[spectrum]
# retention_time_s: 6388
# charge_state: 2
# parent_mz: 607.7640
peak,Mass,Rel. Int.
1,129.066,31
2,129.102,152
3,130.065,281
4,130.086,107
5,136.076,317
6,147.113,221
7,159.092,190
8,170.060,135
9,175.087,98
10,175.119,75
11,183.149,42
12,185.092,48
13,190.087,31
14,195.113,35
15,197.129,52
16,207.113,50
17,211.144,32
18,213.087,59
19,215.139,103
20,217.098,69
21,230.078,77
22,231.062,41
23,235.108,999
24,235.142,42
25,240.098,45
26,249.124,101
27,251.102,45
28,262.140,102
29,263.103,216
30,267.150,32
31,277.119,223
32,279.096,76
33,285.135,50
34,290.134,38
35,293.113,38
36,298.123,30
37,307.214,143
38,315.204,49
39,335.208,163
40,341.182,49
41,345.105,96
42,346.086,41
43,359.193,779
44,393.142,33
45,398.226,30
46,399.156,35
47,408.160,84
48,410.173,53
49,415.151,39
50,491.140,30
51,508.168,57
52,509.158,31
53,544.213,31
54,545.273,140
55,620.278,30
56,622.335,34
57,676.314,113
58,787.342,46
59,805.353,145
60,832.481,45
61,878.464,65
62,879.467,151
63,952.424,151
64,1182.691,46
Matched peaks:
  129.102 y(1)-H2O
  130.086 y(1)-NH3
  147.113 y(1)
  159.092 Imm-W
  185.092 internal PD-CO
  213.087 internal PD
  235.108 a(2)
  249.124 internal FE-CO
  262.140 y(2)
  263.103 b(2)
  277.119 internal FE
  341.182 y(3)-H2O
  359.193 y(3)
  408.160 internal FEM
  410.173 b(3)
  545.273 y(4)
  676.314 y(5)
  787.342 y(6)-H2O
  805.353 y(6)
  952.424 y(7)
Peptide: DFFEMWPDK (confidence 0.99)
PTMs: none
Elemental formula: C58H75N11O16S
Calculated monoisotopic mass: 1213.5114 Da
Precursor error: +1.7 ppm
Explained intensity: 57%
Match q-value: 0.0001
From protein: Alpha-1,4 glucan phosphorylase (100144545, B2CMB5)
Protein positions: 470-478
Residues the ladder does not order: D1-F2

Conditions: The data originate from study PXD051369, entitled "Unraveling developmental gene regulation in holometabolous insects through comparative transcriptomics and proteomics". The origin of the sample is Bombyx mori. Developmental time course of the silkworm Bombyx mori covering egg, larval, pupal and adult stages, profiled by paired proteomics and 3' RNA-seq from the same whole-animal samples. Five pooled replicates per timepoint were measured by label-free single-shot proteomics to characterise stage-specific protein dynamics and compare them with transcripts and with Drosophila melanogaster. The protein sample was treated with trypsin for digestion. Precursors were fragmented using HCD; instrument: Orbitrap Exploris 480.